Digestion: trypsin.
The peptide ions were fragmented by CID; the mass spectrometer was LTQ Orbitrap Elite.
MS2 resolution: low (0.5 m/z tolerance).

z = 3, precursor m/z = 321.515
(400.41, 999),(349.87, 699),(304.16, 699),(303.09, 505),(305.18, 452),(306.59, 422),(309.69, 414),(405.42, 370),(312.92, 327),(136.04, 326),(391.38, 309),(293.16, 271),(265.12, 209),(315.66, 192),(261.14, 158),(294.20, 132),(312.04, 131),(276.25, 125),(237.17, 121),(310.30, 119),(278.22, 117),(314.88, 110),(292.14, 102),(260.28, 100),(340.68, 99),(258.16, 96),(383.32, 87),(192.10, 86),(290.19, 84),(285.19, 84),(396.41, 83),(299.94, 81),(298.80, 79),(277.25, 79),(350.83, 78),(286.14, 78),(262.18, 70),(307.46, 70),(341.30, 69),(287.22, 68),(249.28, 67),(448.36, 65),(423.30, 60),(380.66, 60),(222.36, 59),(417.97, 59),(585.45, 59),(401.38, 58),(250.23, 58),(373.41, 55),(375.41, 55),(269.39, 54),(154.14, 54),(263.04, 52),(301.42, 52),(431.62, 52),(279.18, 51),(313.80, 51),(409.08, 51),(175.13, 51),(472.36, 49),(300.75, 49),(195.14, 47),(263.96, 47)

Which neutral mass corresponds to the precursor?
The calculation (m/z − 1.00728) × 3 returns 961.523 Da.

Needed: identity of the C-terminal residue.
That is lysine (K).

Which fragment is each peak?
136.04  Y immonium
237.17  a2
258.16  b4^2
260.28  y2
265.12  b2
315.66  precursor-18^3
349.87  y6^2
400.41  y7^2
448.36  y4
585.45  y5

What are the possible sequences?
YTIHSTLK
Probability: 99%

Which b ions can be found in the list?
b2 and b4.

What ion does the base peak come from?
The ion at m/z 400.41 is y7^2, corresponding to the last 7 residues (TIHSTLK), charge 2+.

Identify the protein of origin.
Leucine--tRNA ligase (leuS, Q182K8), residues 649 to 656.